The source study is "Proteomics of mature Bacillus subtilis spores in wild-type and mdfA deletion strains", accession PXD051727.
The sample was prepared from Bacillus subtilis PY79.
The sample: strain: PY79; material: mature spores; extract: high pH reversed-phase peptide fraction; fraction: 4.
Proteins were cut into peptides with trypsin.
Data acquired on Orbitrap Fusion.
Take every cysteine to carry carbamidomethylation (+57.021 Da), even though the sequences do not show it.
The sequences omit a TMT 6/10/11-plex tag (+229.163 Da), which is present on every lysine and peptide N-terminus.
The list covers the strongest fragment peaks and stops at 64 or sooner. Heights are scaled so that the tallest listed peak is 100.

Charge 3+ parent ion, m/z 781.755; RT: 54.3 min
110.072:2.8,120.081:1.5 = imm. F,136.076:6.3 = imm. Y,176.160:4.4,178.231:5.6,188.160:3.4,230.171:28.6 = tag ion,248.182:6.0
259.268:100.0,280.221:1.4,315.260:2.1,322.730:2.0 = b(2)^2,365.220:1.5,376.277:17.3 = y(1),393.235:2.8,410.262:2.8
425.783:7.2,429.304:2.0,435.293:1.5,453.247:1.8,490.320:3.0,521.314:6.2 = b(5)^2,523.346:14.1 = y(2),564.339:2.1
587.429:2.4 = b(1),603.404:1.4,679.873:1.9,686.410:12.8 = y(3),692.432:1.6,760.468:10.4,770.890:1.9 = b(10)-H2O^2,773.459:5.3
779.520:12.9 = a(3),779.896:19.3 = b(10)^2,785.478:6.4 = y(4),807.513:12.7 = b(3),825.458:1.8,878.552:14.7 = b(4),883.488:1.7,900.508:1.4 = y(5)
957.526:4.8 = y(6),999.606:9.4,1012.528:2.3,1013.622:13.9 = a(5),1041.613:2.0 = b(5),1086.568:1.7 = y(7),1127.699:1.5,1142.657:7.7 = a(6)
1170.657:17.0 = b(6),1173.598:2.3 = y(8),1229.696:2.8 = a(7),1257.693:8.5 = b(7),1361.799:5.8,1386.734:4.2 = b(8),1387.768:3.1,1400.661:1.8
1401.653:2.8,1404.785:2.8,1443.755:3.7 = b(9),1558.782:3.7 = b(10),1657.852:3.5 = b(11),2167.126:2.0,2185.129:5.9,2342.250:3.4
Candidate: KGYAYESEGDVYFK - 0.99
PTMs: only the fixed ones | Backbone bonds with an ion: 13 of 13 | Taxon: Bacillus subtilis | Residues whose order the peaks leave open: none